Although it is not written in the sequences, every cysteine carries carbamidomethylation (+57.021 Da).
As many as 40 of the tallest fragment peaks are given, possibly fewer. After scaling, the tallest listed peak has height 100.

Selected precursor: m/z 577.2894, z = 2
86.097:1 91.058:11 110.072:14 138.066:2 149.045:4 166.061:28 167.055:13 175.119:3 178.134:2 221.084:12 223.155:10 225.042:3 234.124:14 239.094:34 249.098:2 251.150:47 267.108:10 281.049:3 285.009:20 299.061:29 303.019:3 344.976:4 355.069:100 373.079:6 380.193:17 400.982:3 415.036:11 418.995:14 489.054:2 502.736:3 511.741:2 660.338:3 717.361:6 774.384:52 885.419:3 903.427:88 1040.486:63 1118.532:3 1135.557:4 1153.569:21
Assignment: IHEGGGSAAQAR
Probability: 99%
Other contenders: nothing close
Mods: none; Precursor error: +0.6 ppm; Explained intensity: 51%; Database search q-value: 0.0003; Order taken from the database: G6-A11
Annotated peaks: immonium L/I 86.097, immonium H 110.072, y1 175.119, a2 223.155, HE-H2O internal 249.098, b2 251.150, HE internal 267.108, b3 380.193, y11-H2O++ 511.741, y7 660.338, y8 717.361, y9 774.384, y10-H2O 885.419, y10 903.427, y11 1040.486, prec 1153.569

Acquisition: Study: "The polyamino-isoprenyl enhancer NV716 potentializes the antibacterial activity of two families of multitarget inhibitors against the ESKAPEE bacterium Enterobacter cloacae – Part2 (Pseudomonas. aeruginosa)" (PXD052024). The origin of the sample is Pseudomonas aeruginosa BWHPSA046. Experimental condition: strain: PAO1; material: total cell lysate; extract: streptavidin enrichment of desthiobiotin-clicked proteins. The peptides come from proteins digested with trypsin. Acquisition instrument: Q Exactive Plus. The peak lists were processed by MaxQuant, which moves fragments of known charge to their 1+ m/z.